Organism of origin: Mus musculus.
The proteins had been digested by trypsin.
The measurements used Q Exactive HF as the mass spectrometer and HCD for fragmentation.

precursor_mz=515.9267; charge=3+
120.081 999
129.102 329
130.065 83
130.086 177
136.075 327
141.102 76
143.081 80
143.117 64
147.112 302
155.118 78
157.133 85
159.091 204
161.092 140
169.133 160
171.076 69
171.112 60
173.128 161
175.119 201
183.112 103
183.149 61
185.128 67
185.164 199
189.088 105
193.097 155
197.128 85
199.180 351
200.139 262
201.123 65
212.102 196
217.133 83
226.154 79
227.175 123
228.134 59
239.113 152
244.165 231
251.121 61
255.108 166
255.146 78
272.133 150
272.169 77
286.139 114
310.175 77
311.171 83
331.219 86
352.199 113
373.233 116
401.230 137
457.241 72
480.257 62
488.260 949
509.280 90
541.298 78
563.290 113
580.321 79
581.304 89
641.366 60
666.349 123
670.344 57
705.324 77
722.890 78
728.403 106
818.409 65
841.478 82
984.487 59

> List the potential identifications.
1. THIQTFLENMSPK	0.99

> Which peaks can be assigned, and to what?
120.081: imm F | 129.102: y1-H2O | 130.086: y1-NH3 | 147.112: y1 | 226.154: y2-H2O | 239.113: b2 | 244.165: y2 | 352.199: b3 | 480.257: b4 | 563.290: b5-H2O | 581.304: b5 | 705.324: y6 | 818.409: y7

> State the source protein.
RNA helicase (Ddx43, D3Z6P9), residues 473 to 485.

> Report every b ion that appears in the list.
b2, b3, b4 and b5.